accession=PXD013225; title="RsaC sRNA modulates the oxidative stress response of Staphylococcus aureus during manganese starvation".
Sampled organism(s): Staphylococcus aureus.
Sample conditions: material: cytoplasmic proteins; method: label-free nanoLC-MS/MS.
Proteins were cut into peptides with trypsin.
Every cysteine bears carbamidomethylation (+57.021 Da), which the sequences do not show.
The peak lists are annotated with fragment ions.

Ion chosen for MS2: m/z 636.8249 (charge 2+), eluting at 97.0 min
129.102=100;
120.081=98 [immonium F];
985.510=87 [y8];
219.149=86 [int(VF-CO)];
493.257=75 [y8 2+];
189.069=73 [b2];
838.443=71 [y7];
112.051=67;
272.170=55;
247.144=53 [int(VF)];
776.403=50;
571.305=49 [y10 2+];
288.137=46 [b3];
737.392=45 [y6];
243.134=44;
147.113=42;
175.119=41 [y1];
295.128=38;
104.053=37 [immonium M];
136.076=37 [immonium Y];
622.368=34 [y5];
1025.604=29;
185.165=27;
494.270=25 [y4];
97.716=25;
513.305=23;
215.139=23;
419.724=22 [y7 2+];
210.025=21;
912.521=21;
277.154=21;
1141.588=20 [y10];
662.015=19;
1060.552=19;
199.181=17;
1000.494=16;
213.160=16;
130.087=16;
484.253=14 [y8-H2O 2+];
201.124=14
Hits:
- MGVFTDKYGVR: secure
Mods: none; Chemical formula: C57H89N15O16S; Calculated monoisotopic mass: 1271.6332 Da; Mass error: +1.6 ppm; Matched intensity: 57%; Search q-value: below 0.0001; Order taken from the database: Y8-V10